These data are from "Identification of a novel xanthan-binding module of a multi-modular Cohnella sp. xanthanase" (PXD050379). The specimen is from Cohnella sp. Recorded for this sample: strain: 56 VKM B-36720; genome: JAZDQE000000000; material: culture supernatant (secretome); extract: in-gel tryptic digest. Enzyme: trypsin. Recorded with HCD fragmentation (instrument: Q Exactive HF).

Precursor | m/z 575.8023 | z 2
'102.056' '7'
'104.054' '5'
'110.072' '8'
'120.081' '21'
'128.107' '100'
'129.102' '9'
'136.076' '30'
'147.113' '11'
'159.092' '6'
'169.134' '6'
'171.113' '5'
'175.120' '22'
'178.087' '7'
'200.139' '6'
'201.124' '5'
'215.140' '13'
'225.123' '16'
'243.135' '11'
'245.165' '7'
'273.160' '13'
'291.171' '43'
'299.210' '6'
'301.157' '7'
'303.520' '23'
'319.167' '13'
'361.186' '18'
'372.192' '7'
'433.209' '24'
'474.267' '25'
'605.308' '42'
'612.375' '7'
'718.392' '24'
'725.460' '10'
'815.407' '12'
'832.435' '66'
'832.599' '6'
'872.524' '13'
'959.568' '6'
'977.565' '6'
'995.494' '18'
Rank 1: [Acetyl]-LYNLMIGER, probability 85%
Formula: C51H83N13O15S | Cleavages seen: 7 of 8 | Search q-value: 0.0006 | Neutral mass: 1149.590 Da | Order not fixed by the main ion series: G7-E8
Ions assigned: 102.056 is immonium E | 104.054 is immonium M | 128.107 is a1+ | 136.076 is immonium Y | 171.113 is internal IG | 175.120 is y1+ | 291.171 is a2+ | 301.157 is b2-H2O+ | 319.167 is b2+ | 361.186 is y3+ | 433.209 is b3+ | 474.267 is y4+ | 605.308 is y5+ | 718.392 is y6+ | 815.407 is y7-NH3+ | 832.435 is y7+ | 995.494 is y8+